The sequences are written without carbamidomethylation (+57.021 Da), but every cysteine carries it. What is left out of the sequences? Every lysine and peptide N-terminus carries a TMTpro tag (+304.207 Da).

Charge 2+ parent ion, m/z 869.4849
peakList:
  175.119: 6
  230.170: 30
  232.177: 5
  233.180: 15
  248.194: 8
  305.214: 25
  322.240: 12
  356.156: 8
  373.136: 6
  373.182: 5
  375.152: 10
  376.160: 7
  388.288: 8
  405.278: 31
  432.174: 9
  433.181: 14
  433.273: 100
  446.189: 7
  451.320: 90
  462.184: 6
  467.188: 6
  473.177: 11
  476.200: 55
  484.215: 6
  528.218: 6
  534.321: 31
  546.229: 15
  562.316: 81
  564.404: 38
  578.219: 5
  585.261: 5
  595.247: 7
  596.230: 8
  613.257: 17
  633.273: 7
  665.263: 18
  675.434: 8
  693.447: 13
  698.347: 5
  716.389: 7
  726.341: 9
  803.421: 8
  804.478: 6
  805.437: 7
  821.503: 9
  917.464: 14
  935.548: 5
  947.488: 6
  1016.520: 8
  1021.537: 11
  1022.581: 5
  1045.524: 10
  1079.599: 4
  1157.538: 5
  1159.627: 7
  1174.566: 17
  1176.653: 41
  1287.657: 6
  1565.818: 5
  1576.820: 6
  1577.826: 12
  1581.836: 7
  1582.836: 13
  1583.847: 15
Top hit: QEPGSNQEIK (99%)
Explained intensity: 60%
Bonds covered: 9 of 9
Organism: Rattus norvegicus
Observed mass: 1736.955 Da
Order not fixed by the main ion series: none
Matched peaks:
y1: 451.32
y2: 564.40
y3: 693.45
y4: 821.50
y5: 935.55
y6: 1022.58
y7: 1079.60
y8: 1176.65
b1: 433.27
b2: 562.32
b4: 716.39
b5: 803.42
b6: 917.46
b7: 1045.52
b8: 1174.57
b9: 1287.66
y3-H2O: 675.43
y4-NH3: 804.48
y8-NH3: 1159.63
b8-NH3: 1157.54
a1: 405.28
a2: 534.32
PGSN internal: 356.16
PGSNQ internal: 484.22
PGSNQE internal: 613.26
whole tag: 305.21

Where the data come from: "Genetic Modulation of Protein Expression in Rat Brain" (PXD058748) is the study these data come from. Sample organism: Rattus norvegicus. Sample details: material: whole brain. Proteins were subjected to digestion with trypsin. Instrument: Orbitrap Fusion; fragmentation: HCD.